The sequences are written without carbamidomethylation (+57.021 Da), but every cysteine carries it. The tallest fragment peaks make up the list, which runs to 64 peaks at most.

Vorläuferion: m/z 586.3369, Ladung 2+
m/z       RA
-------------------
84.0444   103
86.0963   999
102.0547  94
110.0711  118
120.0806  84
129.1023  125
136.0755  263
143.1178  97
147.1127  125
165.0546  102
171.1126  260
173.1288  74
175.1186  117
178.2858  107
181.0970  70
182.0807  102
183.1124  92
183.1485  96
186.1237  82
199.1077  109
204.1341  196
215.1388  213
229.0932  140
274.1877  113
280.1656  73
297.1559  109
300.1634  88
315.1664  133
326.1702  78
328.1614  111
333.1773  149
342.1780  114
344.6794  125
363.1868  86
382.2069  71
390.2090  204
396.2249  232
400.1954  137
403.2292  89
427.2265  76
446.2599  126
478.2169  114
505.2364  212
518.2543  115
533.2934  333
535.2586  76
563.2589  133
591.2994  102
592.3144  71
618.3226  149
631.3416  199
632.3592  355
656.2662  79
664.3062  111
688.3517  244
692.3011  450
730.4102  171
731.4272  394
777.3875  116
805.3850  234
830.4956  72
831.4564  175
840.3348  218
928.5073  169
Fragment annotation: y1+ = 147.11, y2+ = 204.13, y3+ = 333.18, y4+ = 446.26, y5+ = 533.29, y6+ = 632.36, y7+ = 731.43, y8+ = 830.50, b2+ = 171.11, b4+ = 342.18, y1-H2O+ = 129.10, y2-H2O+ = 186.12, y3-H2O+ = 315.17, a2+ = 143.12, int(GGN) = 229.09, int(GGNV) = 328.16, imm(E-H2O) = 84.04, imm(L/I) = 86.10, imm(E) = 102.05
Candidate: LGGNVVVSLEGK
Probability: 0.99
Could also be: n/a
PTMs: none; Monoisotopic mass: 1170.6608 Da; Error: -1.4 ppm; From protein: Cofilin-2 (CFL2, Q9Y281); Position in protein: 153-164

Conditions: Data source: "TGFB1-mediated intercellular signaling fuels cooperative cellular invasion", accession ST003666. The sample analysed here came from Homo sapiens. Conditioned media from leader and follower cultures; label-free LC-MS/MS proteomics on Orbitrap Fusion Lumos, searched against human UniProtKB/Swiss-Prot. Recorded for this sample: material: conditioned medium; strain: leader subpopulation. Peptides were produced with trypsin as the protease. Run on Thermo Orbitrap Fusion Lumos Tribrid, fragmented with HCD.